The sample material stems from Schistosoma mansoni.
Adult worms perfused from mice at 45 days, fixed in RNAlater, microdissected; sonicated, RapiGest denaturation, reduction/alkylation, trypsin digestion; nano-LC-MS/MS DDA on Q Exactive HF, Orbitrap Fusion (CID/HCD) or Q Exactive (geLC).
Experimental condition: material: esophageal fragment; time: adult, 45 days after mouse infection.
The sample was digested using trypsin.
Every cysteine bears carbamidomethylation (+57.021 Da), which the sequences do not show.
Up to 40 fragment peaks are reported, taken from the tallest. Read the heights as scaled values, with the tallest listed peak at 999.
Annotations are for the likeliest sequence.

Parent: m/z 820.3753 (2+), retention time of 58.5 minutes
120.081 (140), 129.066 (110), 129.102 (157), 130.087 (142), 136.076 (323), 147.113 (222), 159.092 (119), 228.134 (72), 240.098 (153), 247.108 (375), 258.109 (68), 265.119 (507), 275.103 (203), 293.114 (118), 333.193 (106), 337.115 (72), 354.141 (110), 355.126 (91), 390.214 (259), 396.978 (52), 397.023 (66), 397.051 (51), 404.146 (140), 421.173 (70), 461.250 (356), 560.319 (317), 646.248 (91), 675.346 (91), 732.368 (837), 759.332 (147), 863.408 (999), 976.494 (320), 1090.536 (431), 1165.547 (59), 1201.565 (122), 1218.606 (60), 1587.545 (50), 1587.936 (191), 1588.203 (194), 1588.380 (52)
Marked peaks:
147.113  y1 +K
333.193  y2 +W
390.214  y3 +G
461.250  y4 +A
560.319  y5 +V
675.346  y6 +D
732.368  y7 +G
863.408  y8 +M
976.494  y9 +L
1090.536  y10 +N
293.114  b2 +EY
129.102  y1-H2O
130.087  y1-NH3
1201.565  y11-NH3
275.103  b2-H2O
404.146  b3-H2O
646.248  b5-H2O
759.332  b6-H2O
265.119  a2
129.066  internal AG
228.134  internal NL
240.098  internal EQ-H2O
258.109  internal EQ
421.173  internal YEQ
136.076  imm Y
159.092  imm W
Sequences that fit: {"EYEQNLMGDVAGWK": "confident"}
PTMs: none
Chemical formula: C72H106N18O24S
Calculated mass: 1638.7348 Da
Mass error: +0.8 ppm
Intensity explained: 81%
Protein: NADH dehydrogenase [ubiquinone] 1 alpha subcomplex subunit 13 (G4LXG8)
Location: 90-103
Species: Schistosoma mansoni